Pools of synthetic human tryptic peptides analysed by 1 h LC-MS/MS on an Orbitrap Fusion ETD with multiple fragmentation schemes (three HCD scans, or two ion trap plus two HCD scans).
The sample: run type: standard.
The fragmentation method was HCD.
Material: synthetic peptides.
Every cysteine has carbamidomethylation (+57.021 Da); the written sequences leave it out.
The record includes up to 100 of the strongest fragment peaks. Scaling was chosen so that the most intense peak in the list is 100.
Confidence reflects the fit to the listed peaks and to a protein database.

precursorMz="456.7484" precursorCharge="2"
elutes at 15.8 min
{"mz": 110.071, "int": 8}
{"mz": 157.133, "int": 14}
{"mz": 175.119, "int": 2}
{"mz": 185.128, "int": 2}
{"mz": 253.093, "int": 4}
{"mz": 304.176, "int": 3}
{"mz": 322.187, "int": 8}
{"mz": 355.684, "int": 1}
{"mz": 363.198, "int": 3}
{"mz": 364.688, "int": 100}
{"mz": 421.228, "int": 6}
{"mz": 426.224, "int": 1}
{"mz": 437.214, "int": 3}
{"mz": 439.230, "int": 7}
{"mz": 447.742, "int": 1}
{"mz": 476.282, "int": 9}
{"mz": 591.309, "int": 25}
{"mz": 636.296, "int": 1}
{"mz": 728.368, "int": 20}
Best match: AIHDLSTR
Reliability: 0.99
Intensity explained: 96%
Neutral mass: 911.482 Da
Order not shown by the fragments: S6-T7
Explained peaks: 364.688 y6^2, 591.309 y5, 728.368 y6, 157.133 a2, 476.282 y4, 110.071 imm H, 322.187 b3, 421.228 y7^2, 253.093 internal HD, 363.198 y3, 304.176 b3-H2O, 437.214 b4, 185.128 b2, 175.119 y1, 355.684 y6-H2O^2, 447.742 parent-H2O^2